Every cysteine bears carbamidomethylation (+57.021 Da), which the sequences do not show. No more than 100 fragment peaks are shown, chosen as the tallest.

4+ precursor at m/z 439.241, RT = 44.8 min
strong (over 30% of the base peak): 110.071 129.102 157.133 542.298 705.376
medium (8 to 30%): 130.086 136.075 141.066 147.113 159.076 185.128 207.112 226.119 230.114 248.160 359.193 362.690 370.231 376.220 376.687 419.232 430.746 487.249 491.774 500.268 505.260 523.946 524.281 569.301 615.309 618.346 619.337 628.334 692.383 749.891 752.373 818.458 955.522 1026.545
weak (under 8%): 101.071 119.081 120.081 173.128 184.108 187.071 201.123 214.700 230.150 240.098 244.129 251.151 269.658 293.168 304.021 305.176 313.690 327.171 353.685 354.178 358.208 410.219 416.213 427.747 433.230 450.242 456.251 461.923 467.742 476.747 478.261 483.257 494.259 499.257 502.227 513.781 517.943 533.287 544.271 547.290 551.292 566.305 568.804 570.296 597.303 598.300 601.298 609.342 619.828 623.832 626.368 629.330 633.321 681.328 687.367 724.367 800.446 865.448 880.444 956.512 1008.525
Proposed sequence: ALADKTQAHLSIEQTK, 99%
Modifications: none | Bonds covered: 13 of 15 | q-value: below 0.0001 | Species: Helicobacter cinaedi | Precursor neutral mass: 1752.935 Da | Order taken from the database: A1-L2, T6-Q7
Peak identities: imm. Q (101.071) | imm. H (110.071) | y_1-H2O (129.102) | y_1-NH3 (130.086) | y_1 (147.113) | a_2 (157.133) | internal AD-CO (159.076) | internal LS-CO (173.128) | b_2 (185.128) | internal AD (187.071) | internal LS (201.123) | internal TQ (230.114) | y_2-H2O (230.150) | y_4-H2O++ (244.129) | y_2 (248.160) | internal HL (251.151) | y_3-H2O (358.208) | y_3-NH3 (359.193) | y_3 (376.220) | internal ADKT (416.213) | y_11+++ (419.232) | internal QAHL (450.242) | y_12+++ (461.923) | y_8++ (478.261) | y_4-H2O (487.249) | y_13+++ (500.268) | y_4 (505.260) | y_9++ (513.781) | y_14+++ (523.946) | y_14+++ iso1 (524.281) | b_11++ (568.804) | y_10-NH3++ (569.301) | y_5 (618.346) | y_11-H2O++ (619.337) | y_11-NH3++ (619.828) | y_11++ (628.334) | y_6-H2O (687.367) | y_12++ (692.383) | y_6 (705.376) | y_13++ (749.891) | y_7-H2O (800.446) | y_7 (818.458) | y_8 (955.522) | y_9 (1026.545)

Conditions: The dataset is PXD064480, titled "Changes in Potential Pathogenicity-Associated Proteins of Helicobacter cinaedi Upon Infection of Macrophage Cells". Source species: Helicobacter cinaedi CCUG 18818 = ATCC BAA-847. Recorded for this sample: strain: ATCC BAA-847. The sample was digested using trypsin. Instrument = Q Exactive HF.